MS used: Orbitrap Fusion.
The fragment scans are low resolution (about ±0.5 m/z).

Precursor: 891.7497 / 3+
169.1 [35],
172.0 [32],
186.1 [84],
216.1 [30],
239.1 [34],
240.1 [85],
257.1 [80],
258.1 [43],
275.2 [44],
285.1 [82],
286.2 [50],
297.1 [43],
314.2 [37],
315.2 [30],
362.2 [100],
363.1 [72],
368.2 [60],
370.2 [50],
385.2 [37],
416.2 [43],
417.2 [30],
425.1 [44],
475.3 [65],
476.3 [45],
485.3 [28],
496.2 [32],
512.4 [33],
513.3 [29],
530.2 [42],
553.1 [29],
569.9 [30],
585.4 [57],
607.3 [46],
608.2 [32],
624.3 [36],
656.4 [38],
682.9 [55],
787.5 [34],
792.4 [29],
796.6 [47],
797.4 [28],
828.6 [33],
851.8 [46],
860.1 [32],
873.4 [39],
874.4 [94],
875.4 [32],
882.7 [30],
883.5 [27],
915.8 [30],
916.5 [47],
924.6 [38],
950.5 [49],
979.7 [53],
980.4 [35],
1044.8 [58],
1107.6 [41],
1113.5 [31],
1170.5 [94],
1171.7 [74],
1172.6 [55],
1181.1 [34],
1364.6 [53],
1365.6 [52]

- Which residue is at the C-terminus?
  Residue: lysine (K).

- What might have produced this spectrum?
  GQQQQQQQQGAVGHGYYMAGGTSQK[Label:13C(6)15N(2)] [high, 99%]

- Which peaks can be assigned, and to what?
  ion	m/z
b2	186.1
b3	314.2
y3	370.2
b5-NH3	553.1
y6	585.4
y7	656.4
y13(2+)	682.9
y8	787.5
y16(2+)	796.6
y18-H2O(2+) or y18-NH3(2+)	915.8
y18(2+)	924.6
y9	950.5
y10	1113.5
y11	1170.5
y11 13C	1171.7
y13	1364.6
y13 13C	1365.6